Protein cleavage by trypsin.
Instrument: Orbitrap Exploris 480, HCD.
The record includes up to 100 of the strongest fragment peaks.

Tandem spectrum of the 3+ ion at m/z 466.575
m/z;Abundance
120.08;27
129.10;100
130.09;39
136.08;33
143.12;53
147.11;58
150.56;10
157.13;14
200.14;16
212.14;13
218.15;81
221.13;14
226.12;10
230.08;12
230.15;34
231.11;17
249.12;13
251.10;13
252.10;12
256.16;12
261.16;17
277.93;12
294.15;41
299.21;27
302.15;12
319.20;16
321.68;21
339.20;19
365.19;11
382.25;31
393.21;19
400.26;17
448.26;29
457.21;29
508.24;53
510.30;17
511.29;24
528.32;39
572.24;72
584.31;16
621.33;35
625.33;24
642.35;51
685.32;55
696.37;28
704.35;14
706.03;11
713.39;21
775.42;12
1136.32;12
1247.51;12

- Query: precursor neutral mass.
  1396.703 Da, where the mass equals 3 times (m/z − 1.00728).

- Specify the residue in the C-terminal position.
  It is lysine (K).

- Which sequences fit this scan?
  KGITQNALDYM[+15.9949]K (almost certain)

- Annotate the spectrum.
  147.11 is y1, 294.15 is y2, 457.21 is y3, 572.24 is y4, 685.32 is y5, 299.21 is b3, 400.26 is b4, 528.32 is b5, 642.35 is b6, 321.68 is b6(2+), 713.39 is b7, 129.10 is y1-18, 130.09 is y1-17, 230.15 is y2-64, 393.21 is y3-64, 508.24 is y4-64, 621.33 is y5-64, 382.25 is b4-18, 510.30 is b5-18, 511.29 is b5-17, 625.33 is b6-17, 696.37 is b7-17, 136.08 is imm(Y)

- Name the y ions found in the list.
  y1, y2, y3, y4 and y5.